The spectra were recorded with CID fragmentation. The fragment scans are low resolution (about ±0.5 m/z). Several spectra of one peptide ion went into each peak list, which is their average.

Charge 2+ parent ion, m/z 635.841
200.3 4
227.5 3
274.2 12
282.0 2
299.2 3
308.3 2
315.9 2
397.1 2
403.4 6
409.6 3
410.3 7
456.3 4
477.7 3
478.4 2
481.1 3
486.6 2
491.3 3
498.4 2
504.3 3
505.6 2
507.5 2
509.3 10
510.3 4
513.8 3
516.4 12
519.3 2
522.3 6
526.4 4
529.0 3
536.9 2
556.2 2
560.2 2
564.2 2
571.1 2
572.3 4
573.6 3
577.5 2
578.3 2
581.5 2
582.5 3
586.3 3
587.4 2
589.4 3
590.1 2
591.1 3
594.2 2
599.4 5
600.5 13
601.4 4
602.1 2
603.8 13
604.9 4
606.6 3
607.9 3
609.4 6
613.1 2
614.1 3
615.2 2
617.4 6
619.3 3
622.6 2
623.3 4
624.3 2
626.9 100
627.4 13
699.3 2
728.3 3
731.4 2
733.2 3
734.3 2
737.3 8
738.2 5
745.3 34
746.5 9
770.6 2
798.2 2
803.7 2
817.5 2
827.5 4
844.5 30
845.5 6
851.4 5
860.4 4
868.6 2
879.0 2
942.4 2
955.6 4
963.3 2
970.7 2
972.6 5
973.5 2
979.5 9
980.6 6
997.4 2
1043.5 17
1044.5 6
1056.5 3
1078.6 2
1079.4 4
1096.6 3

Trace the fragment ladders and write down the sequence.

With a charge of 2+, the precursor at m/z 635.841 amounts to 1269.667 Da as a neutral molecule.

y ladder, starting at 19.018 for water plus a proton, read from the C-terminus:
y2 274.2: +255.2 = perhaps R + V (order unknown)
y3 403.4: +129.2 = E
y4 516.4: +113.0 = L/I
y6 745.3: +228.9 = perhaps D + N, or K/Q + T (order unknown)
y7 844.5: +99.2 = V
y8 972.6: +128.1 = K/Q
y9 1043.5: +70.9 = A
The last y ion falls 227.2 short of MH+, which corresponds to perhaps A + R, or K/Q + V, or L/I + N (order unknown)

The b ladder begins at 1.007 (a proton) and is read from the N-terminus:
b? 299.2: +298.2 = a gap of unknown composition
b? 526.4: +227.2 = perhaps A + R, or K/Q + V, or L/I + N (order unknown)
b? 868.6: +342.2 = perhaps R + W (order unknown)
b? 1096.6: +228.0 = perhaps D + L/I, or E + V, or M + P, or N + N (order unknown)
Gap from the last b ion to MH+ - H2O: 156.1 = R

The complement of y 274.2 lies 99.1 from b 1096.6: V

Combined: <227.2>A(K/Q)V<228.9>LEVR. These steps give only the mass of each gap. Read L as L or I.

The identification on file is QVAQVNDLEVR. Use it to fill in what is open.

QV weighs 227.127, for the gap of 227.2.
ND weighs 229.070, for the gap of 228.9.
Total: 1269.668 Da calculated, 1269.667 Da from the precursor.

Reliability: 99%
Fragment ions: {"y2+": 274.2, "y3+": 403.4, "y4+": 516.4, "y6+": 745.3, "y7+": 844.5, "y8+": 972.6, "y9+": 1043.5, "b3+": 299.2, "b5+": 526.4, "b8+": 868.6, "b10+": 1096.6, "y7-NH3+": 827.5, "b4-NH3+": 410.3, "b5-NH3+": 509.3, "b6-NH3+": 623.3, "b7-H2O+": 737.3, "b8-NH3+": 851.4, "b9-H2O+": 979.5, "b10-H2O+": 1078.6, "prec-H2O++": 626.9, "b5-NH3+ isotope": 510.3, "b6-NH3+ isotope": 624.3, "b7-H2O+ isotope": 738.2, "y7+ isotope": 845.5, "y8+ isotope": 973.5, "y9+ isotope": 1044.5}